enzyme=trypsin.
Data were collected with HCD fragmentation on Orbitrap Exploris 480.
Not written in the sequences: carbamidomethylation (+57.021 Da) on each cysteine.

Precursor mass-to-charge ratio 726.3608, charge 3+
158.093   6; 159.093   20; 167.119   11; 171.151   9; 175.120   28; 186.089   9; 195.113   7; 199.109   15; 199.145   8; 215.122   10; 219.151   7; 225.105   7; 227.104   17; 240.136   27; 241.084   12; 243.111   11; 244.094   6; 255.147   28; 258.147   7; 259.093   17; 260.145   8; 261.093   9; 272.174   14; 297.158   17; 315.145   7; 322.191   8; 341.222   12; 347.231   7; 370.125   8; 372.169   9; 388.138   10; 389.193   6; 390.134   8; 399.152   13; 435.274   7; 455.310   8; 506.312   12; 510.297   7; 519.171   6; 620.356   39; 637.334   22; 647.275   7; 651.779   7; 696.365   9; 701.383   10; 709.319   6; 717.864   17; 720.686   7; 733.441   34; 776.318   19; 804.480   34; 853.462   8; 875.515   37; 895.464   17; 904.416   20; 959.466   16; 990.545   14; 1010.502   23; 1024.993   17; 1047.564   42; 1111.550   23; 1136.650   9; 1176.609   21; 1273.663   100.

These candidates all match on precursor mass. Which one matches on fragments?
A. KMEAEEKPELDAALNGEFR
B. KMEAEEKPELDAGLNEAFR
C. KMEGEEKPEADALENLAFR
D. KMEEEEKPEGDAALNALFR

D fits best.

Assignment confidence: secure, 99%
What each peak is:
ion	m/z
y12	1273.66
y10	1047.56
y5	620.36
y8	875.52
y7	804.48
y6	733.44
y1	175.12
int EK-H2O	240.14
y12++	637.33
y11	1176.61
b7	904.42
b6	776.32
y18++	1024.99
int EE	259.09
int PE	227.10
y17++	959.47
int PE-CO	199.11
y9	990.55
int PEGD	399.15
y4	506.31
int EE-H2O	241.08
int EEE	388.14
y13++	701.38
int NA	186.09
int ME	261.09
b2	260.15
int EEE-H2O	370.13
int MEE	390.13
y2	322.19
b11++	651.78
y3	435.27
b5	647.28
int EK	258.15
precursor-NH3+++	720.69
int GDA	244.09
y1-NH3	158.09